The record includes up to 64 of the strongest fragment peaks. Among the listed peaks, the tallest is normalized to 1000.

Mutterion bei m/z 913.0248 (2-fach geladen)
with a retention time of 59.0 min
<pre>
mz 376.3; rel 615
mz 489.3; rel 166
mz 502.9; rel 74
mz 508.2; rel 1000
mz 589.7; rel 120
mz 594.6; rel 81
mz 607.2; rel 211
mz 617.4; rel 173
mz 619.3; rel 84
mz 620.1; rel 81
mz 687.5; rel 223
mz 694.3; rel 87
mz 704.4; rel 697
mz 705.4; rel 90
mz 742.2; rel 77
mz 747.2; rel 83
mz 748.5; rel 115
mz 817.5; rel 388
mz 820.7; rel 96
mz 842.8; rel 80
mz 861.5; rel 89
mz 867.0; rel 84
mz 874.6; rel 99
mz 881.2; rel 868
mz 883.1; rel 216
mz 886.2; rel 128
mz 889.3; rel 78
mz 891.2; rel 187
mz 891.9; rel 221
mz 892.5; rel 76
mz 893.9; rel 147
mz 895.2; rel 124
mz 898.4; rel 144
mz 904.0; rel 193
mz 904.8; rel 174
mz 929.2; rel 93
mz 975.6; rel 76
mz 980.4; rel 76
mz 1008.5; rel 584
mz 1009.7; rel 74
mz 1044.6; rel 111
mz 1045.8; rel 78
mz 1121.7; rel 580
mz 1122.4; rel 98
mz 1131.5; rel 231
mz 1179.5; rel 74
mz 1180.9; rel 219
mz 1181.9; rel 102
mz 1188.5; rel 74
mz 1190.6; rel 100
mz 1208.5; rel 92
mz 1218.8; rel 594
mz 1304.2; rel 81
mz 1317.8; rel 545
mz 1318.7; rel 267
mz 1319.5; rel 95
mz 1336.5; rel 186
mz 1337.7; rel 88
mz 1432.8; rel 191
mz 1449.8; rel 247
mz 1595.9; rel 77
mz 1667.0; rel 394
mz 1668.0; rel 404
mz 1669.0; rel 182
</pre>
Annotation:
- 376.3: y1
- 489.3: y2
- 617.4: y3
- 704.4: y4
- 817.5: y5
- 1044.6: y7
- 1218.8: y9
- 1317.8: y10
- 1432.8: y11
- 508.2: b2
- 607.2: b3
- 694.3: b4
- 1008.5: b7
- 1121.7: b8
- 1208.5: b9
- 1336.5: b10
- 1449.8: b11
- 687.5: y4-NH3
- 892.5: b6-NH3
- 1190.6: b9-H2O
- 980.4: a7
- 904.0: parent-H2O++
- 705.4: y4 13C
- 1318.7: y10 13C
- 1337.7: b10 13C
Proposed sequence: (tmt)-YDVSSQVISQLK(tmt), 99%
Monoisotopic mass: 1824.0399 Da; Explained intensity: 57%; Backbone bonds with an ion: 10 of 11; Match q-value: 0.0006; Protein match: Phosphatidylinositol 4,5-bisphosphate 3-kinase catalytic subunit gamma isoform (PIK3CG, P48736); Position in protein: 757-768; Precursor neutral mass: 1824.035 Da; Stretches of unproven order: Q6-V7

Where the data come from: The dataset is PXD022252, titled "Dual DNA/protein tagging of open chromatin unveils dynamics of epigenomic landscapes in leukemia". Sample origin: Homo sapiens. Conditions of this sample: material: nuclear lysate; extract: streptavidin enrichment of biotin-tagged chromatin proteins. Protease for the digest: trypsin. The instrument was LTQ Orbitrap, and the fragmentation method was CID. Expect fragment mass errors of up to 0.5 m/z.